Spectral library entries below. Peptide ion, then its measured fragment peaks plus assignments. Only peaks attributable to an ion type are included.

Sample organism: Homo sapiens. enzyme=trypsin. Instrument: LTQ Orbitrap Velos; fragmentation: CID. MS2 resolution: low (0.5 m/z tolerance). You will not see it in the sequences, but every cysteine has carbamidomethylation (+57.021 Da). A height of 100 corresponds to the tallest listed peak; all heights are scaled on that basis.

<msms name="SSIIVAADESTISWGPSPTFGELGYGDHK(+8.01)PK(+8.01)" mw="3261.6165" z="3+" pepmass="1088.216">
<productMz>525.40 873.57 901.90 917.36 994.94 1029.56 1038.62 1095.16 1145.62 1180.08 1189.11 1216.43 1311.19 1337.78 1346.30 1363.62 1382.66 1422.72 1431.78 1479.52 1488.31 1802.80 1803.76</productMz>
<rel>12 13 38 8 21 18 50 7 15 9 27 7 56 22 47 8 100 17 96 7 27 9 9</rel>
<ion>"y4" "y16++" "y17++" "y8" "y18++" "y19-H2O++" "y19++" "y20++" "y21++" "y22-H2O++" "y22++" "y11" "y24++" "y25-H2O++" "y25++" "y12" "y26++" "y27-H2O++" "y27++" "y28-H2O++" "y28++" "y17" "y17 13C"</ion>
</msms>
Probability correct: 99%